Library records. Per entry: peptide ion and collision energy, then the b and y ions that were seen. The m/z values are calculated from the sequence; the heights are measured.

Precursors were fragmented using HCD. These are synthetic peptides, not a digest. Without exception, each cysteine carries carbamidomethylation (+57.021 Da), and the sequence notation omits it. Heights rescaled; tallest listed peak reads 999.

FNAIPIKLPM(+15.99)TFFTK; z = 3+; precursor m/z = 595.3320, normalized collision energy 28
147.113	13	y1
248.160	18	y2
262.119	298	b2
333.156	494	b3
395.229	12	y3
444.220	29	y7^2
446.240	58	b4
500.762	5	y8^2
542.297	6	y4
543.293	4	b5
564.810	90	y9^2
621.352	22	y10^2
621.849	18	b11^2
643.345	9	y5
656.377	3	b6
669.878	999	y11^2
726.420	111	y12^2
761.939	121	y13^2
784.472	2	b7
790.380	4	y6
818.960	37	y14^2
887.433	142	y7
897.556	5	b8
1000.517	53	y8
1128.612	47	y9
1241.696	5	y10
1242.692	3	b11
1338.749	10	y11

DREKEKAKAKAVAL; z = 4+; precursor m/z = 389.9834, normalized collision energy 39
132.102	999	y1
203.139	197	y2
272.135	206	b2
329.186	51	b8^3
329.661	155	b5^2
393.709	243	b6^2
395.563	133	b10^3
401.178	214	b3
419.242	190	b11^3
429.227	138	b7^2
493.275	197	b8^2
528.793	318	b9^2
529.273	415	b4
592.841	184	b10^2
628.359	341	b11^2
658.315	303	b5
786.410	165	b6
857.448	114	b7
985.543	80	b8
1056.580	61	b9

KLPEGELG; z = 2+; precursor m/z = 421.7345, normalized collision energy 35
189.123	758	y2
234.644	11	b4^2
242.186	193	b2
263.155	13	b5^2
327.676	21	b6^2
339.239	27	b3
468.282	109	b4
504.230	8	y5
525.303	189	b5
601.283	134	y6
654.346	999	b6
767.430	38	b7

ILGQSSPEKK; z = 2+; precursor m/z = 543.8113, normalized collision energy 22
147.113	110	y1
227.175	593	b2
275.208	387	y2
284.197	77	b3
402.217	21	y7^2
412.255	107	b4
430.727	801	y8^2
487.269	561	y9^2
499.287	44	b5
501.303	85	y4
586.320	37	b6
588.335	85	y5
675.367	236	y6
803.426	57	y7
812.415	241	b8
860.447	999	y8
940.510	71	b9
973.531	72	y9

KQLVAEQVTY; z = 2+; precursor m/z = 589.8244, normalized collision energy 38
182.081	999	y1
257.161	105	b2
270.679	20	b5^2
283.129	867	y2
335.200	87	b6^2
370.245	178	b3
382.197	15	y3
399.229	13	b7^2
469.313	335	b4
499.287	33	b9^2
510.256	11	y4
540.350	311	b5
669.393	316	b6
797.452	408	b7
896.520	90	b8
997.568	11	b9

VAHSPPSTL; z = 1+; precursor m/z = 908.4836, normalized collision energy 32
233.150	8	y2
308.172	108	b3
395.204	121	b4
417.234	89	y4
492.257	20	b5
514.287	999	y5
601.319	70	y6
676.341	8	b7
738.378	45	y7
777.389	16	b8